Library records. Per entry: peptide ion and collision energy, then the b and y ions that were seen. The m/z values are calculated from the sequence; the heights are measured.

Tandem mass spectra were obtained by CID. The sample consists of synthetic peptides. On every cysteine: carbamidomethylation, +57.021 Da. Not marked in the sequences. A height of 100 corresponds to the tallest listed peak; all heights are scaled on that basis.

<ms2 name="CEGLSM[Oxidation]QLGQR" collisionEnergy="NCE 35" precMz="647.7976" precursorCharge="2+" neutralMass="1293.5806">
<mass_to_charge>290.0805 303.1775 347.1020 360.1990 418.2082 460.1860 473.2831 474.7502 503.2609 547.2181 601.3416 748.3770 822.3121 835.4091 935.3961 948.4931 992.4176 1005.5146 1120.4762</mass_to_charge>
<rel>19 9 31 53 6 22 25 6 6 12 28 19 9 100 25 19 3 53 16</rel>
<label>"b2" "y2" "b3" "y3" "y7++" "b4" "y4" "y8++" "y9++" "b5" "y5" "y6" "b7" "y7" "b8" "y8" "b9" "y9" "b10"</label>
</ms2>

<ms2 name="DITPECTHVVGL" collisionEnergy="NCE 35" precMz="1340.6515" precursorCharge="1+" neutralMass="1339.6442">
<mass_to_charge>524.3191 625.3668 785.3975 817.3397 954.3986 1011.4928 1053.4669 1112.5405 1152.5354 1209.5569 1225.6245</mass_to_charge>
<rel>3 5 3 2 29 23 87 9 100 22 10</rel>
<label>"y5" "y6" "y7" "b7" "b8" "y9" "b9" "y10" "b10" "b11" "y11"</label>
</ms2>

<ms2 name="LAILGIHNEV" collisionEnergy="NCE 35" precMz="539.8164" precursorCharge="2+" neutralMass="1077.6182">
<mass_to_charge>185.1284 298.2125 361.1718 391.2138 411.2966 416.7556 447.7558 468.3181 481.2769 483.2744 498.2307 581.4021 611.3148 668.3362 718.4610 781.4203 832.5040 894.5043 961.5466 965.5414</mass_to_charge>
<rel>15 45 3 2 30 5 48 24 100 14 31 14 13 95 7 53 4 33 17 5</rel>
<label>"b2" "b3" "y3" "y7++" "b4" "b8++" "y8++" "b5" "b9++" "y9++" "y4" "b6" "y5" "y6" "b7" "y7" "b8" "y8" "b9" "y9"</label>
</ms2>